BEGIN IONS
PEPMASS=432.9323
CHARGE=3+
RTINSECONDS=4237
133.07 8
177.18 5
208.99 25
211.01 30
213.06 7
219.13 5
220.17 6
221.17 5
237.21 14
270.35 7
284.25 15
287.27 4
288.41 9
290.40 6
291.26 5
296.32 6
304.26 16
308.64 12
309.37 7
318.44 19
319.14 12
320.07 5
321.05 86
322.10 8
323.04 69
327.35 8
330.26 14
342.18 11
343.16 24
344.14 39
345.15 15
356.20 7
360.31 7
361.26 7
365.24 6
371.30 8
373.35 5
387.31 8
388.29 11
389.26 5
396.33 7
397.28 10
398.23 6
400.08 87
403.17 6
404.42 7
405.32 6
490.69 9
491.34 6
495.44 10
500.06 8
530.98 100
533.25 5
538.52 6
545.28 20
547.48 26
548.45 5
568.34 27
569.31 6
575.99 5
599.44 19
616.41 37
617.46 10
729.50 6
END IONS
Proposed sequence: VHAFIIAELRK - confident
Calculated mass: 1295.7714 Da; Mass error: +2.8 ppm; Backbone bonds with an ion: 7 of 10; Species: Drosophila melanogaster; Observed mass: 1295.775 Da; Order taken from the database: F4-I5, E8-R10
Ions assigned: 545.28: y4 | 616.41: y5 | 308.64: y5++ | 729.50: y6 | 365.24: y6++ | 495.44: y8++ | 530.98: y9++ | 599.44: y10++ | 400.08: y10+++ | 237.21: b2 | 568.34: b5 | 575.99: b10++ | 219.13: b2-H2O | 569.31: b5 iso1 | 617.46: y5 iso1

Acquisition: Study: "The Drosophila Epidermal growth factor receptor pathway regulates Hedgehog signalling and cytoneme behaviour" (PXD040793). The sample analysed here came from Drosophila melanogaster. Recorded for this sample: material: whole larvae; genotype: act-Gal4, Gal80ts > UAS-Ihog-RFP; treatment: RFP-Trap pull-down of Ihog-RFP; time: 18 h transgene expression; extract: RFP-Trap immunoprecipitate. Protease for the digest: trypsin. Recorded with CID fragmentation (instrument: LTQ Orbitrap Velos). Fragments were measured at unit resolution, so match them within 0.5 m/z.